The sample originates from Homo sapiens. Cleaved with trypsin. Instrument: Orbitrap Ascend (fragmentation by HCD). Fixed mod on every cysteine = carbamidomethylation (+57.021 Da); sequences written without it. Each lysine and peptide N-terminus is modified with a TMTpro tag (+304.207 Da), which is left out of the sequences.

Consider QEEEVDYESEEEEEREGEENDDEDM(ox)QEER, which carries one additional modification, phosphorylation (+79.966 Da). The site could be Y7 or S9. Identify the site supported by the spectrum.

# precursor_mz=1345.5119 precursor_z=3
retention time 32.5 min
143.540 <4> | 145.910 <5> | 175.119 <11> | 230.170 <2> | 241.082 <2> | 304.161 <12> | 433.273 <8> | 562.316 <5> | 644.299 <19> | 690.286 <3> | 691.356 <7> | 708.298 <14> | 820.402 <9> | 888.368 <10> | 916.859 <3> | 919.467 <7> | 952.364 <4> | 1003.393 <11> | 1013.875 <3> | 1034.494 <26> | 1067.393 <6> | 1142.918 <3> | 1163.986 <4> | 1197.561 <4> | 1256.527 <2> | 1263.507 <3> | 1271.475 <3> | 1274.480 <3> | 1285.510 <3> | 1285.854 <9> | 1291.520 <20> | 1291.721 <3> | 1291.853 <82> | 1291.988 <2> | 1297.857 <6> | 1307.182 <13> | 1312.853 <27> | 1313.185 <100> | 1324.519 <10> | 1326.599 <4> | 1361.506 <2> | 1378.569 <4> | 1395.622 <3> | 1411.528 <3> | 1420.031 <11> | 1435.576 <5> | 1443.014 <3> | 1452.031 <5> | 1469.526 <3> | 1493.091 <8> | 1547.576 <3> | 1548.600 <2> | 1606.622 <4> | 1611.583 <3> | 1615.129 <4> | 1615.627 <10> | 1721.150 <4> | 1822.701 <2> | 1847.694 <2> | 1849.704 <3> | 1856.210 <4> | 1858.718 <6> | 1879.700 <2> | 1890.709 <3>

Agreement with b7 at 1197.561 and b8 at 1326.599 is found for S9 but not for Y7. The modification lies on S9, hence QEEEVDYES(ph)EEEEEREGEENDDEDM(ox)QEER.

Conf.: 0.99
Fragment annotation:
1313.19  parent-H3PO4^3+ 13C
1312.85  parent-H3PO4^3+
1034.49  b6
644.30  y5-CH4SO
708.30  y5
304.16  y2
175.12  y1
1003.39  y8-CH4SO
1615.63  b24-H3PO4^2+ 13C
888.37  y7-CH4SO
820.40  b4
433.27  b1
1493.09  b22-H3PO4^2+
919.47  b5
691.36  b3
1067.39  y8
562.32  b2
1452.03  y23-H3PO4^2+
1435.58  b21-H3PO4^2+
952.36  y7
1197.56  b7
1615.13  b24-H3PO4^2+
1326.60  b8
1606.62  b23^2+
1395.62  b9-H3PO4
1547.58  y13-CH4SO
1271.48  y20^2+
690.29  y5-H2O
1611.58  y13
1361.51  b19-NH3^2+
1879.70  y15-NH3
1256.53  b18-H3PO4^2+